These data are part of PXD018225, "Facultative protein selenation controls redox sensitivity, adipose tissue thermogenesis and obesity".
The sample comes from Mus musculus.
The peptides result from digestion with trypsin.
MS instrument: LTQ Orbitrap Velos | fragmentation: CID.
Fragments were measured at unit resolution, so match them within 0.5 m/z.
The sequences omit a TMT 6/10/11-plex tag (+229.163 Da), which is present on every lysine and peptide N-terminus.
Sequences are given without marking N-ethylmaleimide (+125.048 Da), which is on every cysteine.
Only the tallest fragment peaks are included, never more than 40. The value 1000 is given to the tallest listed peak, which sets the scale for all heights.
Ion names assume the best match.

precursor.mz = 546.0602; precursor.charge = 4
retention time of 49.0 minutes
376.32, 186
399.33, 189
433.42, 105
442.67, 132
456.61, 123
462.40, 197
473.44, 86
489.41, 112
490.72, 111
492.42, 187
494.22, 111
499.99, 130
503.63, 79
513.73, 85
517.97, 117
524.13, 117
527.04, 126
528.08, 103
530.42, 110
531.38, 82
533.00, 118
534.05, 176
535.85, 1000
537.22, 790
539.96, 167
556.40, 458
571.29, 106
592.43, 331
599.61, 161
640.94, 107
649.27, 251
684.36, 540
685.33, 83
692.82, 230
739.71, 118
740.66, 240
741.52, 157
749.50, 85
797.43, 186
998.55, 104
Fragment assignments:
m/z 376.32: y1
m/z 473.44: y2
m/z 492.42: y7++
m/z 535.85: y8++
m/z 592.43: y9++
m/z 649.27: y10++
m/z 433.42: y10+++
m/z 692.82: y11++
m/z 462.40: y11+++
m/z 749.50: y12++
m/z 571.29: b2
m/z 684.36: b3
m/z 797.43: b4
m/z 998.55: b6
m/z 556.40: b7++
m/z 685.33: b3 iso1
Peptide call: CILLSNLSNTSHAPK
Confidence: firm
Formula: C90[13C]8H163N23[15N]2O28S; Calculated monoisotopic mass: 2180.2029 Da; Error: +4.0 ppm; Share of listed intensity explained: 52%; Bonds covered: 9 of 14